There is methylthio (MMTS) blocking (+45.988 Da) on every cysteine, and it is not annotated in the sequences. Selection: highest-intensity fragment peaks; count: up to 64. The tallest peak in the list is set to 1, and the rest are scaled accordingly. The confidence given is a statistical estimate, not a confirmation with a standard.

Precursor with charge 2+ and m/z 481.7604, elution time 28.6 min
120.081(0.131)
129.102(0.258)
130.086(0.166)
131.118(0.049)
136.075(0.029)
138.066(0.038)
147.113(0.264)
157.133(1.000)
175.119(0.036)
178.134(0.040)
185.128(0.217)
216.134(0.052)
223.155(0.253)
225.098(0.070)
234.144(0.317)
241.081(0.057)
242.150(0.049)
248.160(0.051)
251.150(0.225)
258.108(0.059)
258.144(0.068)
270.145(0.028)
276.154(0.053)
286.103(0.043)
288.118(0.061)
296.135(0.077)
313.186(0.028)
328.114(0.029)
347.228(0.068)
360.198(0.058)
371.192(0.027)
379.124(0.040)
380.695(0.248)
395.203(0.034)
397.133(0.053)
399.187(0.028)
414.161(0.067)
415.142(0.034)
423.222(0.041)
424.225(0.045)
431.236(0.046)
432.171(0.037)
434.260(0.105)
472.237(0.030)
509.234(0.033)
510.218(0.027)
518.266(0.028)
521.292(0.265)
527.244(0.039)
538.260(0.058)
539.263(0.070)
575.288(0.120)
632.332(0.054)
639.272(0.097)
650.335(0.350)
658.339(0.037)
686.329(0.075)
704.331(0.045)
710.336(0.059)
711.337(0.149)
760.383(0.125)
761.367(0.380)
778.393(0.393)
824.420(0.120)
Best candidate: ALQESSISK
Confidence: 99%
Alternative assignments: -
Modifications: none
Precursor error: -1.8 ppm
Intensity explained: 61%
Taxon: Marchantia polymorpha
Measured neutral mass: 961.506 Da
Annotation: 129.102 -> y1-H2O, 130.086 -> y1-NH3, 147.113 -> y1, 157.133 -> a2, 185.128 -> b2, 216.134 -> y2-H2O, 234.144 -> y2, 242.150 -> int LQ, 258.108 -> int QE, 313.186 -> b3, 347.228 -> y3, 371.192 -> int LQE, 380.695 -> y7-H2O(2+), 432.171 -> int QESS, 434.260 -> y4, 521.292 -> y5, 650.335 -> y6, 760.383 -> y7-H2O, 761.367 -> y7-NH3, 778.393 -> y7
Likely co-fragmented peptide: SHAVEDVEGSAGQR/3 at m/z 481.23, with 175.119 -> y1, 225.098 -> b2, 296.135 -> b3, 360.198 -> y3, 395.203 -> b4, 431.236 -> y4, 518.266 -> y5, 575.288 -> y6, 639.272 -> b6, 704.331 -> y7

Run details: The sample was sourced from Marchantia polymorpha. Protease: trypsin. Run on Orbitrap Exploris 480, fragmented with HCD.